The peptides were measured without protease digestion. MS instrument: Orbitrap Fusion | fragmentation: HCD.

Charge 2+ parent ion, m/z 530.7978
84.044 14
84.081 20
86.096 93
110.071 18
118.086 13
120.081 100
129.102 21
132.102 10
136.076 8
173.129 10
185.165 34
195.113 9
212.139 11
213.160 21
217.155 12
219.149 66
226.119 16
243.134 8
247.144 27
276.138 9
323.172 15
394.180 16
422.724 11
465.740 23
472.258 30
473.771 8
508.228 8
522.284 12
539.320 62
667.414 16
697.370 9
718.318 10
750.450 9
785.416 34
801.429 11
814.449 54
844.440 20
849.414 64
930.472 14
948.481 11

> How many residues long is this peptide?
9 amino acid residues.

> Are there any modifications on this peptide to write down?
Yes. The peptide carries the following: oxidation on M3.

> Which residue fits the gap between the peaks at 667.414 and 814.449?
Measured gap 147.035 versus residue mass 147.035: a match to methionine (M) with oxidation.

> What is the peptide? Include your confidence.
FVM[+15.9949]KPPQVV
How sure: 0.99

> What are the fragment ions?
118.09: y1
217.16: y2
539.32: y5
667.41: y6
814.45: y7
247.14: b2
394.18: b3
844.44: b7
422.72: b7²⁺
472.26: b8²⁺
750.45: y7-CH4SO
219.15: a2
195.11: PP internal
226.12: PQ internal
276.14: M[+15.9949]K internal
323.17: PPQ internal
84.04: imm(Q-NH3)
84.08: imm(K-NH3)
120.08: imm(F)
Probably mixed in: IVADRM[+15.9949]VEI/2 at m/z 531.29, with y1 132.10, b2 213.16, b7 801.43, y7 849.41, b8 930.47, y8 948.48